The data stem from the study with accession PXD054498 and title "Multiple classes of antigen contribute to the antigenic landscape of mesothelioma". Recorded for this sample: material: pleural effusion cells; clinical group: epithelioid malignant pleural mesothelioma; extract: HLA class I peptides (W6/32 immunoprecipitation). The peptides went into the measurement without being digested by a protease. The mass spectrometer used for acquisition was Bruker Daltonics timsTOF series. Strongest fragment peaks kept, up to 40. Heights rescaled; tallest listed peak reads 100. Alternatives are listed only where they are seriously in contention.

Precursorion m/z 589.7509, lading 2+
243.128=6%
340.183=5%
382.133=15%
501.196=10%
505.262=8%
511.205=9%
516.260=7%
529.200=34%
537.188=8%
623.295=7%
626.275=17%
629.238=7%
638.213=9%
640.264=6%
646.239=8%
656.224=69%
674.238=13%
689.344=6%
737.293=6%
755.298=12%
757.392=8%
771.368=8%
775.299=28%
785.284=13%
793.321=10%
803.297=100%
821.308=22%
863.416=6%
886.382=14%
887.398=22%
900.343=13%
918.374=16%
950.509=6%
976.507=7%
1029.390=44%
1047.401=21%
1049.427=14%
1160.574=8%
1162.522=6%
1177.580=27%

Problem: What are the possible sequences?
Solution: {"EYDEHFPEI": "99%"}

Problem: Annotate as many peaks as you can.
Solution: y2-H2O at 243.128, y3-H2O at 340.183, DEH internal at 382.133, y4 at 505.262, DEHF internal at 529.200, b4 at 537.188, a5 at 646.239, b5-H2O at 656.224, b5 at 674.238, y6 at 771.368, a6 at 793.321, b6-H2O at 803.297, b6 at 821.308, y7 at 886.382, b7-H2O at 900.343, b7 at 918.374, b8-H2O at 1029.390, b8 at 1047.401, y8 at 1049.427